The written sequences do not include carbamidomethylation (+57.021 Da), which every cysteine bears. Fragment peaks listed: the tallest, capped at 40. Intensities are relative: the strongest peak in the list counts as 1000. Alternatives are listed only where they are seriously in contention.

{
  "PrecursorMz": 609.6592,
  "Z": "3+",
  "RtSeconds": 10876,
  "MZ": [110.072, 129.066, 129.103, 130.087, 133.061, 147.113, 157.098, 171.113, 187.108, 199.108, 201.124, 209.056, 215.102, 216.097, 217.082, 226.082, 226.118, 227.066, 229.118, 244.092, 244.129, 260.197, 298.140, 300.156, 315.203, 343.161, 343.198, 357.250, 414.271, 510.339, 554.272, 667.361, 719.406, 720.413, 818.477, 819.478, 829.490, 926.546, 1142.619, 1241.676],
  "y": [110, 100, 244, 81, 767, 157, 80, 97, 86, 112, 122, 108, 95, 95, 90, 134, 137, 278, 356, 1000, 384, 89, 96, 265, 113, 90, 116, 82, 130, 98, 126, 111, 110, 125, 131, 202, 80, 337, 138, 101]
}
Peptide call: DQVSGVVDTPTAFHILK
Confidence: almost certain
PTMs: none; Molecular formula: C82H131N21O26; Calculated monoisotopic mass: 1825.9574 Da; Backbone bonds with an ion: 9 of 16; From protein: Periplasmic chaperone PpiD (L490_2826, A0ABR4RAZ9); Residues: 346-362; Neutral mass: 1825.956 Da
Peak labels:
110.072  imm(H)
129.103  y1-H2O
130.087  y1-NH3
147.113  y1
216.097  a2
226.082  b2-H2O
226.118  internal-VSG-H2O
227.066  b2-NH3
244.092  b2
244.129  internal-VSG
260.197  y2
343.161  b3
343.198  internal-VSGV
510.339  y4
554.272  internal-PTAFH
829.490  y7
926.546  y8
1142.619  y10
1241.676  y11
Probably co-isolated: LDAVVASFGPLK, charge 2, m/z 608.85; its peaks: b2 229.118, b3 300.156, y3 357.250, y4 414.271, y7 719.406, y8 818.477

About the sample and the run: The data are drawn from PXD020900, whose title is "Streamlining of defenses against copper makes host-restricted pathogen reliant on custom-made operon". The biological material was derived from Bordetella bronchiseptica. Proteins were digested with trypsin. The mass spectrometer was Q Exactive.